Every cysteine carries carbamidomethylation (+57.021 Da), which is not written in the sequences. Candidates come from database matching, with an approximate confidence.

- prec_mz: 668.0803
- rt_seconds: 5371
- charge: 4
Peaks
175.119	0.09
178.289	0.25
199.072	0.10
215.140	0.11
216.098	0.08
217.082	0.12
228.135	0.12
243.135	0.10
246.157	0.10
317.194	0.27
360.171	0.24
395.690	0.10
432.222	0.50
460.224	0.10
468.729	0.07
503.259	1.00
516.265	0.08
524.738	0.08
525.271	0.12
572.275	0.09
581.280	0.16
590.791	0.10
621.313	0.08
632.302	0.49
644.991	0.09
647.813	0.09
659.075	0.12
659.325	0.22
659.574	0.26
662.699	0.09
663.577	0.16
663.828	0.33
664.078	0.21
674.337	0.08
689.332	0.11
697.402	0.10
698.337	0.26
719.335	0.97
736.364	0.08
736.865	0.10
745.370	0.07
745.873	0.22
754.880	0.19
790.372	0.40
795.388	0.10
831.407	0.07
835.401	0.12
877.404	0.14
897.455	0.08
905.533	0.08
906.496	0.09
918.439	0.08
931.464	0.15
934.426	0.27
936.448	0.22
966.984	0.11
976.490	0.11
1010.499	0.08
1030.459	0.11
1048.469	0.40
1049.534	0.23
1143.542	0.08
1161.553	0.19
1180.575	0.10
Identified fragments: y1 +R 175.119, y2 +A 246.157, y3 +A 317.194, y4 +D 432.222, y5 +A 503.259, y6 +E 632.302, y7 +S 719.335, y7++ 360.171, y8 +A 790.372, y8++ 395.690, y9 +S 877.404, y10 +G 934.426, y11 +N 1048.469, y11++ 524.738, y12 +I 1161.553, y12++ 581.280, y15++ +NTI 745.370, b2 +IE 243.135, b6 835.401, b7 +T 936.448, b7++ 468.729, b8 +L 1049.534, b8++ 525.271, b9 +M 1180.575, b9++ 590.791, b10++ +N 647.813, b11++ +T 698.337, b12++ +I 754.880, y11-H2O 1030.459, y12-H2O 1143.542, y12-H2O++ 572.275, y15-H2O++ 736.364, b7-H2O 918.439, b8-H2O++ 516.265, b11-H2O++ 689.332, b12-H2O++ 745.873, b16-H2O++ 931.464, b17-H2O++ 966.984, b18-H2O++ 1010.499, a2 215.140, p-H2O++++ 663.577, p-NH3++++ 663.828, internal SE-H2O 199.072, internal NT 216.098, internal SE 217.082, internal IN 228.135, internal TLMN 460.224, p-NH3++++ isotope 664.078, y15-H2O++ isotope 736.865
First choice: IEKDWYTLMNTIINGSASEADAAR
Est. probability: 99%
Calculated mass: 2668.2803 Da; Intensity explained: 84%; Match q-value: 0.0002; From protein: Stringent starvation protein A (sspA, P0ACA5); Position in protein: 106-129; Neutral mass: 2668.292 Da; Residues the ladder does not order: I1-E2, K3-Y6

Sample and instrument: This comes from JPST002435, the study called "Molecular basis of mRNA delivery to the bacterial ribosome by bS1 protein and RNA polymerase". Sampled organism(s): Escherichia coli. Experimental condition: fraction: peptide SEC fraction 8. The proteins had been digested by trypsin. Instrument: Orbitrap Fusion Lumos; fragmentation: HCD.